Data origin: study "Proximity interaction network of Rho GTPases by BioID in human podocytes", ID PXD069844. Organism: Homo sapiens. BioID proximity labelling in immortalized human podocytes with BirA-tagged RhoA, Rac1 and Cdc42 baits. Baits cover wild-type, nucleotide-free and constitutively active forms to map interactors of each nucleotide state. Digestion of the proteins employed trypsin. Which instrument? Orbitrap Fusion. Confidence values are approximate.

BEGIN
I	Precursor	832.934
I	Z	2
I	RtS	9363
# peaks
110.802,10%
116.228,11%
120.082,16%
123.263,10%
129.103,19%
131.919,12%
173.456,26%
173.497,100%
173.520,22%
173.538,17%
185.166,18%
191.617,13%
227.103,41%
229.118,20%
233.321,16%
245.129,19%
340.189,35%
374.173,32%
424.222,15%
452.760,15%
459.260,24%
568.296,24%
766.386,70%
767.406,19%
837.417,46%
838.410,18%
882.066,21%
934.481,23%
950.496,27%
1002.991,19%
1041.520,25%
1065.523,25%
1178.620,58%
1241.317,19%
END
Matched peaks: 120.08 [imm. F], 129.10 [y1-H2O], 245.13 [b2], 340.19 [int(PEI)], 374.17 [b3], 568.30 [int(PEILD)], 766.39 [y6], 837.42 [y7], 950.50 [y8], 1065.52 [y9], 1178.62 [y10]
Peptide call: FPEILDLAPFC(cm)TLK (99%)
PTMs: carboxymethylation on C11 | Formula: C79H121N15O22S | Calculated mass: 1663.8531 Da | Intensity explained: 42% | Backbone bonds with an ion: 7 of 13 | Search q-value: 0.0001 | Protein match: Ubiquitin carboxyl-terminal hydrolase 16 (USP16, Q9Y5T5) | Protein's organism: Homo sapiens | Order not fixed by the main ion series: F1-P2, P9-K14